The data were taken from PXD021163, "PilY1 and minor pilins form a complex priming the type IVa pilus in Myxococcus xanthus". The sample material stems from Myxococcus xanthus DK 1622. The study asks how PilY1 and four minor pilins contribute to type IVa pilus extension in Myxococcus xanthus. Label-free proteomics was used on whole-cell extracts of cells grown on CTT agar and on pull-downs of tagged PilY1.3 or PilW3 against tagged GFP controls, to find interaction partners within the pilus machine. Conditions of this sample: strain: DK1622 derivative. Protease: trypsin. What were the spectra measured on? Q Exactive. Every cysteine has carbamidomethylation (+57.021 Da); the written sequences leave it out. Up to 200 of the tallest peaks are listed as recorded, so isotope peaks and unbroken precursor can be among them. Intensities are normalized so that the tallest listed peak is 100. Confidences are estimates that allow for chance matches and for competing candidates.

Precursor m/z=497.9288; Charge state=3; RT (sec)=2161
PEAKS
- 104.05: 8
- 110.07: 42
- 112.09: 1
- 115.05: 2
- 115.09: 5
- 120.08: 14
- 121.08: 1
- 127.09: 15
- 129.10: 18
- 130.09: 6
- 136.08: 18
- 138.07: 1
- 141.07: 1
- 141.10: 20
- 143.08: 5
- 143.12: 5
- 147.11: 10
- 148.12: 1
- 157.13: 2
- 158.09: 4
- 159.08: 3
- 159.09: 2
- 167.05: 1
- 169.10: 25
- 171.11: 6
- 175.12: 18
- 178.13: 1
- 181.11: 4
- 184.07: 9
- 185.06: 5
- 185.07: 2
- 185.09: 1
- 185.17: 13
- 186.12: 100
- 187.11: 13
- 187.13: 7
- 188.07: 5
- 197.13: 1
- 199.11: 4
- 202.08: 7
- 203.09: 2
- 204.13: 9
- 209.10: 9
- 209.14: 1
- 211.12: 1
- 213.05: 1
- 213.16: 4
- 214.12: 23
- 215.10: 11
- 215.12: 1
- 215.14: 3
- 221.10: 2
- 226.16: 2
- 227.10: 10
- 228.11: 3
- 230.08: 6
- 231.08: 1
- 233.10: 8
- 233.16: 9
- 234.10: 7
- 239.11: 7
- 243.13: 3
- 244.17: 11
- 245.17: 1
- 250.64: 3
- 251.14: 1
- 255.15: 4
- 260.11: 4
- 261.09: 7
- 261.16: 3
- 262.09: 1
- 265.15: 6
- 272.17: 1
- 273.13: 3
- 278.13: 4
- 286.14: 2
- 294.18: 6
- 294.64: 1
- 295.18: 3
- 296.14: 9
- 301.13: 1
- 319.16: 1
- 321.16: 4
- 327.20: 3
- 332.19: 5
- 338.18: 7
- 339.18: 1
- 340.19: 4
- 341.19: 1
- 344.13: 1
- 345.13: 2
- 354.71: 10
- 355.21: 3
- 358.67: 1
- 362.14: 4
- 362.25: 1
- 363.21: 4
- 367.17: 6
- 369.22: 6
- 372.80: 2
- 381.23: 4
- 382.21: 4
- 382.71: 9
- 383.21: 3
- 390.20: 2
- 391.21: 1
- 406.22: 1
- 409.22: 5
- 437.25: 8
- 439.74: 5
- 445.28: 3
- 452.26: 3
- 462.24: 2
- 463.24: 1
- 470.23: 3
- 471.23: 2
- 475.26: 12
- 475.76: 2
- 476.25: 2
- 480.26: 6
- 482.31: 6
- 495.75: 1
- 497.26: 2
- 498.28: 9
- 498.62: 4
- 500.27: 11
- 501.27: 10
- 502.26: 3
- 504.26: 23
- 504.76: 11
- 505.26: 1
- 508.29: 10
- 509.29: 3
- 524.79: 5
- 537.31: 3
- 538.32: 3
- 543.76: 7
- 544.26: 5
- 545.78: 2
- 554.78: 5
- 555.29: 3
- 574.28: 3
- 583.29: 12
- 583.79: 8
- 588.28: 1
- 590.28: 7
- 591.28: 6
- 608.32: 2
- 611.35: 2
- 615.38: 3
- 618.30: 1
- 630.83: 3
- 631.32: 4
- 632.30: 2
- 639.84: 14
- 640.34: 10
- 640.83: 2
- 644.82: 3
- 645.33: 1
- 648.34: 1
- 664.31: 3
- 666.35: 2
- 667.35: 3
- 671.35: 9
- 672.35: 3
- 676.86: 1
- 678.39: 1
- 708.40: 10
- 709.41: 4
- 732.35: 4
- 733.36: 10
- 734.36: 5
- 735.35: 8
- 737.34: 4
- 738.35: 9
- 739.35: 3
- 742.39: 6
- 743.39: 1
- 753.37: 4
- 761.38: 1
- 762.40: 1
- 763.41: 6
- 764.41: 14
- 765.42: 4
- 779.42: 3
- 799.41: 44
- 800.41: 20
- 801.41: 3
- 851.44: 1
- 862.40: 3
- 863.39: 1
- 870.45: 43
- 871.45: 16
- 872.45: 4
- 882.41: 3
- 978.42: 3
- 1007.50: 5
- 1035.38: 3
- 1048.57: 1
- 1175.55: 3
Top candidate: NVIGTHAGAYAVYR [very strong]
Chemical formula: C67H102N20O19; Theoretical neutral mass: 1490.7630 Da; Cleavages seen: 12 of 13; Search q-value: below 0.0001; Protein: GTP cyclohydrolase II (MXAN_0122, Q1DG18); Protein positions: 86-99; Taxon: Myxococcus xanthus; Neutral mass: 1490.765 Da; Residues whose order the peaks leave open: N1-V2
Peak identities: {"110.07": "immonium H", "112.09": "immonium R-NH3", "136.08": "immonium Y", "141.07": "int(GT-H2O)", "143.12": "int(IG-CO)", "158.09": "y1-NH3", "159.08": "int(GT)", "171.11": "int(IG)", "175.12": "y1", "181.11": "int(HA-CO)", "185.17": "int(VI-CO)", "186.12": "a2", "187.13": "a2 isotope", "209.10": "int(HA)", "211.12": "int(TH-CO)", "213.16": "int(VI)", "214.12": "b2", "215.12": "b2 isotope", "221.10": "int(TH-H2O)", "239.11": "int(TH)", "278.13": "int(GTH-H2O)", "296.14": "int(GTH)", "321.16": "y2-NH3", "327.20": "b3", "338.18": "y2", "367.17": "int(GTHA)", "409.22": "int(IGTH)", "437.25": "y3", "504.26": "y9²⁺", "504.76": "y9²⁺ isotope", "505.26": "y9²⁺ 2nd isotope", "508.29": "y4", "509.29": "y4 isotope", "545.78": "y10-H2O²⁺", "554.78": "y10²⁺", "555.29": "y10²⁺ isotope", "574.28": "y11-H2O²⁺", "583.29": "y11²⁺", "583.79": "y11²⁺ isotope", "630.83": "y12-H2O²⁺", "631.32": "y12-NH3²⁺", "639.84": "y12²⁺", "640.34": "y12²⁺ isotope", "640.83": "y12²⁺ 2nd isotope", "671.35": "y5", "672.35": "y5 isotope", "733.36": "b8-NH3", "734.36": "b8-NH3 isotope", "742.39": "y6", "799.41": "y7", "800.41": "y7 isotope", "801.41": "y7 2nd isotope", "870.45": "y8", "871.45": "y8 isotope", "872.45": "y8 2nd isotope", "1007.50": "y9"}